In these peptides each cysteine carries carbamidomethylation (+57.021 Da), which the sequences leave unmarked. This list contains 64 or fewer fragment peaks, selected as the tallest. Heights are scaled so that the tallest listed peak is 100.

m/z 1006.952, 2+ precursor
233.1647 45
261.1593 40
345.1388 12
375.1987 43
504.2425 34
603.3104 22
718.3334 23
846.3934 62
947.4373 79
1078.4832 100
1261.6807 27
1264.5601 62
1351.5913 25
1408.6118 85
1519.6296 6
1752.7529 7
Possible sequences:
1. IFSEQGSWMTGADVEGGNK | 0.99
Modifications: none; Chemical formula: C86H129N23O31S; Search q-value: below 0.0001; Source protein: Glutamine synthetase (glnA, Q88CY3); Taxon: Pseudomonas putida; Measured neutral mass: 2011.889 Da; Residues the ladder does not order: I1-F2, S3-Q5, G11-A12, N18-K19
Labelled peaks:
m/z 1078.48: y11
m/z 1408.61: y14
m/z 947.44: y10
m/z 1264.56: y12
m/z 846.39: y9
m/z 233.16: a2
m/z 375.20: y4
m/z 261.16: b2
m/z 504.24: y5
m/z 1351.59: y13
m/z 718.33: y7
m/z 603.31: y6
m/z 345.14: int. SEQ
m/z 1752.75: b17
m/z 1519.63: y15-NH3

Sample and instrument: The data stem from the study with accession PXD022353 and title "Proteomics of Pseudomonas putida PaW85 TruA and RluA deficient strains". Derived from Pseudomonas putida KT2440. Cells grown in M9 glucose + casamino acids to mid-log (OD580 ~1.0); whole-cell proteome trypsin digested; label-free LC-MS/MS on Agilent 1200 nanoLC with LTQ Orbitrap XL; MaxQuant/Perseus quantification. Conditions of this sample: strain: PaW85 (KT2440 isogenic); material: whole cells; genotype: wild type; medium: M9 glucose + casamino acids; time: mid-log phase. Peptides were generated by digestion with trypsin. The mass spectrometer was LTQ Orbitrap XL.